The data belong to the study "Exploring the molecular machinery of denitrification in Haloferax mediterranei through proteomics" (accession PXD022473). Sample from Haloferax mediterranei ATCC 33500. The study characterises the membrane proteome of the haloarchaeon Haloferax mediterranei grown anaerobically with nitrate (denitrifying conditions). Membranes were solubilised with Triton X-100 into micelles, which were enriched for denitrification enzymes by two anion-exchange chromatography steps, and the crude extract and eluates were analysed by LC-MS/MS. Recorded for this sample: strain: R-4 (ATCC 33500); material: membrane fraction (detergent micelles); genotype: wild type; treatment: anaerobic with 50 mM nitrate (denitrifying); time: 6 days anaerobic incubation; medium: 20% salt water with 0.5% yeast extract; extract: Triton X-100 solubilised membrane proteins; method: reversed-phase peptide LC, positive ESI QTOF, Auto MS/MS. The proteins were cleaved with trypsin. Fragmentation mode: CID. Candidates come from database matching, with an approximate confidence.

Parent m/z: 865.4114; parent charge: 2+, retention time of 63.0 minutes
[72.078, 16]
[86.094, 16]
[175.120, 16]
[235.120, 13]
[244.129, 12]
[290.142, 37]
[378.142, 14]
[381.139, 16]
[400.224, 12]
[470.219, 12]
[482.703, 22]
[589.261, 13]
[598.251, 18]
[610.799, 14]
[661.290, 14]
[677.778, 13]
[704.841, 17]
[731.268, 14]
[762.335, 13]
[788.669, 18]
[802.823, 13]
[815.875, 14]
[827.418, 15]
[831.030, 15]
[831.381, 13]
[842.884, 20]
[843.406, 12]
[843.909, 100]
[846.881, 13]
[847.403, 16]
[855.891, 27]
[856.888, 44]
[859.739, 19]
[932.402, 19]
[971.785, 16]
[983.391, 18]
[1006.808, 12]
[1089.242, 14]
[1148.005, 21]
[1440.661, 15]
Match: unidentified